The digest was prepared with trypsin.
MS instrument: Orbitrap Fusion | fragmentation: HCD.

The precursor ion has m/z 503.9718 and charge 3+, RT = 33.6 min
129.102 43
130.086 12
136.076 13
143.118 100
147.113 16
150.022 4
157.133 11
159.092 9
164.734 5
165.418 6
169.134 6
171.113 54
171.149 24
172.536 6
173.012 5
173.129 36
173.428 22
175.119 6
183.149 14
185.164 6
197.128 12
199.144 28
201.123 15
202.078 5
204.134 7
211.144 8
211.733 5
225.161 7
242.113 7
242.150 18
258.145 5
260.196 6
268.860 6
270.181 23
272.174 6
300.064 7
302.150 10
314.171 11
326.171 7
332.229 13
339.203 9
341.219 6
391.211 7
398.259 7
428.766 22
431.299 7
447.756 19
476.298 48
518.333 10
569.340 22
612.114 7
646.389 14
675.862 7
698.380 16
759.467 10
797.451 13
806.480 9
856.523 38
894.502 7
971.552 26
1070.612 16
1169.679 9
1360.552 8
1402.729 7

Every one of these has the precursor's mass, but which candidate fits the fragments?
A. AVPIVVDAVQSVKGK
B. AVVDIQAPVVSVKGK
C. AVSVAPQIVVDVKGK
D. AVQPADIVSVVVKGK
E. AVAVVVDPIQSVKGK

Answer: E (AVAVVVDPIQSVKGK). Matched b and y ions stand at 7 for A, 7 for B, 6 for C, 5 for D and 15 for E.

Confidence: 0.99
Fragment matches:
129.102  y1-18
130.086  y1-17
143.118  a2
147.113  y1
171.113  b2
171.149  int VV-28
183.149  int PI-28
199.144  int VV
204.134  y2
211.144  int PI
242.150  b3
270.181  int VAV
314.171  int VVD
326.171  int DPI
332.229  y3
339.203  int PIQ
341.219  b4
428.766  y8^2
431.299  y4
518.333  y5
646.389  y6
759.467  y7
856.523  y8
971.552  y9
1070.612  y10
1169.679  y11